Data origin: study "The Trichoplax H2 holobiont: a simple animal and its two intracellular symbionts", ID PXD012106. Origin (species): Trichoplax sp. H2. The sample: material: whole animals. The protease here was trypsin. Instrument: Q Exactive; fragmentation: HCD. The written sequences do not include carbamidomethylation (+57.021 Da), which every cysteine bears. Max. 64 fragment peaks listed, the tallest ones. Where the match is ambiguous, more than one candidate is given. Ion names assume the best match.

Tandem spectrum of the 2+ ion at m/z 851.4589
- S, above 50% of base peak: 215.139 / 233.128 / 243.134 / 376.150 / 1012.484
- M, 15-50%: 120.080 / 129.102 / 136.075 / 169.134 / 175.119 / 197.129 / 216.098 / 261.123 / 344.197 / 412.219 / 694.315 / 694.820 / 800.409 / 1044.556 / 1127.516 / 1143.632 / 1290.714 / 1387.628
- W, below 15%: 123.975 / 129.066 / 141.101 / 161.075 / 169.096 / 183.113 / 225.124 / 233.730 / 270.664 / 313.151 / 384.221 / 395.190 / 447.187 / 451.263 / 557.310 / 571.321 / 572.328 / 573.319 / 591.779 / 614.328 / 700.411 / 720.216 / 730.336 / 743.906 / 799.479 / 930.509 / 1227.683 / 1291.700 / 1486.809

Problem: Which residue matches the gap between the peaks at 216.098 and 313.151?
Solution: The residue mass of proline (P) is 97.053, which matches the gap of 97.053.

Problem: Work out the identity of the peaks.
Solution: y1 175.12, y6 700.41, y7 799.48, y8 930.51, y9 1044.56, y10 1143.63, y10++ 572.33, y11 1290.71, y13 1486.81, y13++ 743.91, b2 216.10, b3 313.15, b4 412.22, b4-NH3 395.19, a4 384.22, int. PVF 344.20, int. PVFVN 557.31, imm F 120.08

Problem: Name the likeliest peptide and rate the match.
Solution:
* TNPVFVNMVQQGLVR: near certain

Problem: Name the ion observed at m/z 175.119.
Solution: The peak at m/z 175.119 is y1: the last residue (R), charge 1+.